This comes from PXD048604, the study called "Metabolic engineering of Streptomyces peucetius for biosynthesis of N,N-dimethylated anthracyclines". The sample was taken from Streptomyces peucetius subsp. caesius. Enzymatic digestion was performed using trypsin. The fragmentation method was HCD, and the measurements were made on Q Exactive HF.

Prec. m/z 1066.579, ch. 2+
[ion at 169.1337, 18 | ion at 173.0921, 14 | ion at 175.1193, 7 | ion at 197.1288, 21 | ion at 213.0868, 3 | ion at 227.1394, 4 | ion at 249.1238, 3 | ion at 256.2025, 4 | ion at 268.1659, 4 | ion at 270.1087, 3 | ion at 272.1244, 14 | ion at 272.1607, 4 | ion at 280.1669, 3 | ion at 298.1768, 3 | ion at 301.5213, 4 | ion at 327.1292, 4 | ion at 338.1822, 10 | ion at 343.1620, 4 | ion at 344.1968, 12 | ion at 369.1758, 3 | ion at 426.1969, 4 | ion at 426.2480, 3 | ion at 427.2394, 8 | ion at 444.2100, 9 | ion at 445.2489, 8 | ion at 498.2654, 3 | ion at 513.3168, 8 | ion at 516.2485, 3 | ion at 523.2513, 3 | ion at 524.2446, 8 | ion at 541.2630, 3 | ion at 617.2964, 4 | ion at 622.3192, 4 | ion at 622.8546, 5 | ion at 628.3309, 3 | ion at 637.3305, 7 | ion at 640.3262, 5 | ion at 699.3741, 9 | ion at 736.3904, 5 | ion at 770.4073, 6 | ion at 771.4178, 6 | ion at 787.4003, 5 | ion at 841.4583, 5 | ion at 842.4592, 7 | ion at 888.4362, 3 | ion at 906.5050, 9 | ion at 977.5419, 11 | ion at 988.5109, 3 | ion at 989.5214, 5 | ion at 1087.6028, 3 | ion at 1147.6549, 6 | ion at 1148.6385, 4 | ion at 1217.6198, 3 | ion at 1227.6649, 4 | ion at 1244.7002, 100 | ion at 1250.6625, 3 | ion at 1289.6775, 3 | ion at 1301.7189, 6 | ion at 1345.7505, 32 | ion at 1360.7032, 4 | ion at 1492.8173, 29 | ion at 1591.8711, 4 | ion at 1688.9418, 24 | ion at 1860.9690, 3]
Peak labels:
169.1337	int PV-CO
173.0921	b2
175.1193	y1
197.1288	int PV
213.0868	int DP
249.1238	int FT
268.1659	int PGL
270.1087	int GDP
272.1244	int VGD
272.1607	b3
338.1822	y2
343.1620	int AVGD
344.1968	int PVF
369.1758	int VGDP
426.1969	b5-H2O
444.2100	b5
523.2513	b6-H2O
524.2446	y4
541.2630	b6
622.3192	b7-H2O
622.8546	y12 2+
637.3305	y5
640.3262	b7
736.3904	y6
787.4003	b8
888.4362	b9
906.5050	y8
977.5419	y9
1147.6549	y11
1227.6649	y12-NH3
1244.7002	y12
1345.7505	y13
1492.8173	y14
1591.8711	y15
1688.9418	y16
1860.9690	y18
Peptide call: TAVGDPVFTPGLAGLVLGEYR
Assignment confidence: very strong, 99%
Molecular formula: C98H154N24O29
Intensity explained: 76%
Cleavages seen: 15 of 20
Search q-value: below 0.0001
Residues whose order the peaks leave open: T1-A2, G4-D5, G11-L12, G14-L15, G18-E19